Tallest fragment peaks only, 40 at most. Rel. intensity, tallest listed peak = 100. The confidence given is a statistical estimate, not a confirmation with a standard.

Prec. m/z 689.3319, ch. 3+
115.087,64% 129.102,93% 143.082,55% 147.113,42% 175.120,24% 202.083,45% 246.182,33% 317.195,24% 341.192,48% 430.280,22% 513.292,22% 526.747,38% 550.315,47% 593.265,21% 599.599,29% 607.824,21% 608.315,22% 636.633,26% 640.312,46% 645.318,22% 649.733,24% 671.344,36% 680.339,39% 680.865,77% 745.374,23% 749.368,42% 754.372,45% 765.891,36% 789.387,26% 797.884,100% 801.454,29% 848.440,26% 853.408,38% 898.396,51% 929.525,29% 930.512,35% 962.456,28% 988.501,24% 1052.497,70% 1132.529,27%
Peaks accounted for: 797.884 -> y15 2+, 129.102 -> y1-H2O, 1052.497 -> y10, 115.087 -> a2, 143.082 -> b2, 341.192 -> y3, 640.312 -> y12 2+, 754.372 -> y14 2+, 202.083 -> int(SN), 749.368 -> y7, 147.113 -> y1, 526.747 -> y10 2+, 853.408 -> y16-NH3 2+, 765.891 -> y15-CH4SO 2+, 962.456 -> y18 2+, 848.440 -> y8, 789.387 -> y15-NH3 2+, 988.501 -> y10-CH4SO, 745.374 -> y14-H2O 2+, 608.315 -> y12-CH4SO 2+
Peptide matches:
#1 AASNQSEVNIGM[Oxidation]VGHVDHGK 90%
PTMs: oxidation on M12
Chemical formula: C84H136N28O31S
Calculated mass: 2064.9647 Da
Share of listed intensity explained: 59%
Bonds covered: 9 of 19
Neutral mass: 2064.974 Da
Order taken from the database: S3-Q5, E7-V8, N9-I10, G11-M12, G14-D17, H18-G19

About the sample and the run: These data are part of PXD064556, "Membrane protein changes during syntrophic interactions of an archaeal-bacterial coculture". Organisms in this study: Nitratidesulfovibrio vulgaris str. Hildenborough and Methanococcus maripaludis S2. Conditions of this sample: treatment: monoculture; material: whole cells; medium: CCMA medium, anaerobic, 37 °C; time: stationary phase. Protein cleavage by trypsin. Acquisition: HCD on Orbitrap Exploris 480.